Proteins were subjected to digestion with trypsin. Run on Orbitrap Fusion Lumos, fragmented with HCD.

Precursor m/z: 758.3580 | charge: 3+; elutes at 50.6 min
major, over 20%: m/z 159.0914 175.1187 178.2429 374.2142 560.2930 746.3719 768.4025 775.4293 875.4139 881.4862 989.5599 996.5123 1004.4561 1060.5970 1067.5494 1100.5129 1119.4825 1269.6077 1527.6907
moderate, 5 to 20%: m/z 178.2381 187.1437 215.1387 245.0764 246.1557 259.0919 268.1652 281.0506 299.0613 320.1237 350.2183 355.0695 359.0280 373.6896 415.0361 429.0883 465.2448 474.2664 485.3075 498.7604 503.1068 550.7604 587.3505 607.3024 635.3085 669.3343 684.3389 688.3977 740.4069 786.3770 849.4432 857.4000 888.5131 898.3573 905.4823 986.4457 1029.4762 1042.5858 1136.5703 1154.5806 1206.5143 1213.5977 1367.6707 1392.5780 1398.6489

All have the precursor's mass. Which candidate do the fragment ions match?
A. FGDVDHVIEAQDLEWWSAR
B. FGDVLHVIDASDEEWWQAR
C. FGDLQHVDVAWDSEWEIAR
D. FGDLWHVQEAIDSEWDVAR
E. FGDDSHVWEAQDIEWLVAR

B
The number of matched b and y ions is 3 for A, 23 for B, 3 for C, 3 for D and 3 for E.

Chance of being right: 0.99
Labelled peaks:
ion	m/z
y1	175.1187
y2	246.1557
y3	374.2142
y4	560.2930
y5	746.3719
y5++	373.6896
y6	875.4139
y7	1004.4561
y8	1119.4825
y9	1206.5143
y11	1392.5780
b3	320.1237
b6	669.3343
b7	768.4025
b8	881.4862
b9	996.5123
b9++	498.7604
b10	1067.5494
b11	1154.5806
b12	1269.6077
b12++	635.3085
b13	1398.6489
b14	1527.6907
y7-H2O	986.4457
b11-H2O	1136.5703
a7	740.4069
int. DE	245.0764
int. EE	259.0919
int. VLH	350.2183
int. DVLH	465.2448
immonium W	159.0914
Likely interfering peptide: FVTHVSDWGALATISTLEAVR, charge 3, m/z 758.40; its peaks: y4 474.2664, y5 587.3505, y6 688.3977, y7 775.4293, b7 786.3770, y8 888.5131, y9 989.5599, b9 1029.4762, y10 1060.5970, b10 1100.5129, b11 1213.5977